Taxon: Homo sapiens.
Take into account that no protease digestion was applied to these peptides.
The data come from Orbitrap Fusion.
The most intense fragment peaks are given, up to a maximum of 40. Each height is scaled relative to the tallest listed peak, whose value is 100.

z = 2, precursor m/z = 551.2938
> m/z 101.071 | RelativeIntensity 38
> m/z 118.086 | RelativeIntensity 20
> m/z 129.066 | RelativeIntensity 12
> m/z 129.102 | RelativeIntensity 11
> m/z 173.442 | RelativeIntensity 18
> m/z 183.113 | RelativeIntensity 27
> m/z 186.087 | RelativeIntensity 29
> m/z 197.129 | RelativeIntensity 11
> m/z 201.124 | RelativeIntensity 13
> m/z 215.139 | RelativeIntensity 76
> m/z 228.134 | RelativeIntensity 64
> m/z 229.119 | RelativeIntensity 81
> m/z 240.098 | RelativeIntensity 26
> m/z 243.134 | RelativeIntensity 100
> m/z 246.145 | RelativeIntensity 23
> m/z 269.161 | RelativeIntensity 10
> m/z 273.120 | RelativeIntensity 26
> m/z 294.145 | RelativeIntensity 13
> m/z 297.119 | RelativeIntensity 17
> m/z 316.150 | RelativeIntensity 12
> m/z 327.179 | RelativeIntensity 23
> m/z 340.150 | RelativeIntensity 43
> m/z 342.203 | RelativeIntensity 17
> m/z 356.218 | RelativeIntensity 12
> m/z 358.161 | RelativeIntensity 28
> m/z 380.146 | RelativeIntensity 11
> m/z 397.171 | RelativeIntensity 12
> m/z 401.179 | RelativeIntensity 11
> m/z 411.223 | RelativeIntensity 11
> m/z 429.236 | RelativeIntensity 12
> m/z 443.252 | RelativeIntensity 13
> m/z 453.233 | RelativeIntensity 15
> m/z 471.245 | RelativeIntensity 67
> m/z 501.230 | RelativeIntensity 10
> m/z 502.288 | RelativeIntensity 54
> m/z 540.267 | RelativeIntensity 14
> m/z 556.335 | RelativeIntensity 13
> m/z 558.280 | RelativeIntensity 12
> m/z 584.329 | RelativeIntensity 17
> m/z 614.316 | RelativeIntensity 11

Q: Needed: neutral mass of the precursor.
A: 1100.573 Da, which is the difference m/z − 1.00728 multiplied by 2.

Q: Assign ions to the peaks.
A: 118.086: y1+ +V, 246.145: y2+ +Q, 243.134: b2+ +LE, 356.218: b3+ +L, 471.245: b4+ +D, 584.329: b5+ +L, 228.134: y2-H2O+, 229.119: y2-NH3+, 501.230: y5-NH3+, 614.316: y6-NH3+, 453.233: b4-H2O+, 215.139: a2+, 443.252: a4+, 556.335: a5+, 183.113: internal-LS-H2O, 186.087: internal-GQ, 201.124: internal-LS, 273.120: internal-SGQ, 316.150: internal-DLS, 340.150: internal-ELD-H2O, 342.203: internal-LDL, 358.161: internal-ELD, 401.179: internal-SGQQ, 429.236: internal-LDLS, 101.071: imm(Q)

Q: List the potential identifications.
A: LELDLSGQQV (0.99)

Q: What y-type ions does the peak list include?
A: y1 and y2.

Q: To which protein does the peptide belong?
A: Zinc finger protein with KRAB and SCAN domains 1 (ZKSCAN1, P17029), residues 134 to 143.

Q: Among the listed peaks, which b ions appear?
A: b2, b3, b4 and b5.